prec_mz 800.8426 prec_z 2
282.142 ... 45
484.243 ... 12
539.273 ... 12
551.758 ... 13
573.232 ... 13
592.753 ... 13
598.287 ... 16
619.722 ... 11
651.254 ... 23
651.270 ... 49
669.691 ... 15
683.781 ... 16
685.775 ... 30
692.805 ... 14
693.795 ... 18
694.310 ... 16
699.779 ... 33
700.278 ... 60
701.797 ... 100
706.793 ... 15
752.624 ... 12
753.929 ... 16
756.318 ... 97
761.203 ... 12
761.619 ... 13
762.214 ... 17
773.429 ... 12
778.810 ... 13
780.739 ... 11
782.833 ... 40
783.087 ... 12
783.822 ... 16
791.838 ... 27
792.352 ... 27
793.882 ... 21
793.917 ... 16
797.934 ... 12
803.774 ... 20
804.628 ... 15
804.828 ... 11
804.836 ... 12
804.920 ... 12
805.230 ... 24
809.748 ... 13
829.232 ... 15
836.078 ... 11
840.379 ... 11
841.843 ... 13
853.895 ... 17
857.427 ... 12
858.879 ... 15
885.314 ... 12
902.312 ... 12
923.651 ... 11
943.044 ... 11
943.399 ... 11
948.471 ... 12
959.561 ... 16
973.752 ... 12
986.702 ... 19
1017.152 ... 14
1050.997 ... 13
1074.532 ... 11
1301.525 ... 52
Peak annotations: {"598.287": "y5", "1301.525": "y12", "651.270": "y12 2+", "701.797": "y13 2+", "484.243": "b5", "699.779": "b13 2+", "756.318": "b14 2+", "282.142": "b3-H2O", "791.838": "prec-H2O 2+"}
Matches: {"PTTPSGDESMEEHLA": "90%"}
Modified residues: none; Chemical formula: C65H101N17O28S; Theoretical neutral mass: 1599.6723 Da; Mass error: -1.0 ppm; Bond coverage: 6 of 14; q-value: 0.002; Protein: Uncharacterized protein (2310061I04Rik, Q3UM69); Protein's organism: Mus musculus; Order not shown by the fragments: P1-T2, P4-S5, G6-M10, E11-H13

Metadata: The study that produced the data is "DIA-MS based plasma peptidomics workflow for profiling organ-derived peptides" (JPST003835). The sample is from Mus musculus. Sample details: material: kidney; extract: endogenous peptide extract. The peptides went into the measurement without being digested by a protease. The mass spectrometer used for acquisition was timsTOF HT.